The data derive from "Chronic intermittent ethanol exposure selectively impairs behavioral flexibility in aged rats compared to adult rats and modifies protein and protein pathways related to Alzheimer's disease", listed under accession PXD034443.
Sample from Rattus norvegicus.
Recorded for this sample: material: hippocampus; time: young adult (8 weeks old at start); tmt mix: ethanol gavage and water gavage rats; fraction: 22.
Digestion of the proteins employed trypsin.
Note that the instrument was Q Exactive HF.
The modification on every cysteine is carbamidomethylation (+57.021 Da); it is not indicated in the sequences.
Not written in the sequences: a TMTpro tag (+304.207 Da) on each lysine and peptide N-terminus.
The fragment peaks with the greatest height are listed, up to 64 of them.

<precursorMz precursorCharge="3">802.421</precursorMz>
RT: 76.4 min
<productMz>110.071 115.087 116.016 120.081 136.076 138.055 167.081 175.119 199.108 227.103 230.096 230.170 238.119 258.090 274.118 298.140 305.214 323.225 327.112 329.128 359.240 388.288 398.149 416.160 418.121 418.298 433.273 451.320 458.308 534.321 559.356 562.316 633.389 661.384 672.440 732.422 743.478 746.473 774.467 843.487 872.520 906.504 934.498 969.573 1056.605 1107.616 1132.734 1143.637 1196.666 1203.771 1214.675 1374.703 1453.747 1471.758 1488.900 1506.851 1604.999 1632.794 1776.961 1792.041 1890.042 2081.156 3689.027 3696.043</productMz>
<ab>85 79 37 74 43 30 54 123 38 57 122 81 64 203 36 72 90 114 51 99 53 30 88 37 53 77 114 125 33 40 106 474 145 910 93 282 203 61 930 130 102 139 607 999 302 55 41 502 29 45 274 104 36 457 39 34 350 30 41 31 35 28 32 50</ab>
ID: QEVICPCASSPEALTVAIR
Conf.: firm, 99%
Calculated monoisotopic mass: 2404.2415 Da
Matched intensity: 77%
Bond coverage: 17 of 18
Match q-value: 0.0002
Protein: Disco-interacting protein 2 homolog C (Dip2c, D3ZZB0)
Residues: 701-719
Observed mass: 2404.241 Da
Assigned peaks:
y9	969.573
b4	774.467
b3	661.384
b5	934.498
y11	1143.637
b2	562.316
y14	1471.758
y10	1056.605
y12	1214.675
y7	743.478
internal-CP	258.090
a3	633.389
a5	906.504
y1	175.119
internal-CP-CO	230.096
b1	433.273
y5	559.356
y13	1374.703
y8	872.520
internal-PCA	329.128
y6	672.440
tag ion	305.214
internal-PEA	298.140
a4	746.473
internal-PE	227.103
y3	359.240
internal-CPC	418.121
a2	534.321
internal-PE-CO	199.108
internal-PCAS	416.160
y14-H2O	1453.747
y4	458.308
y12-H2O	1196.666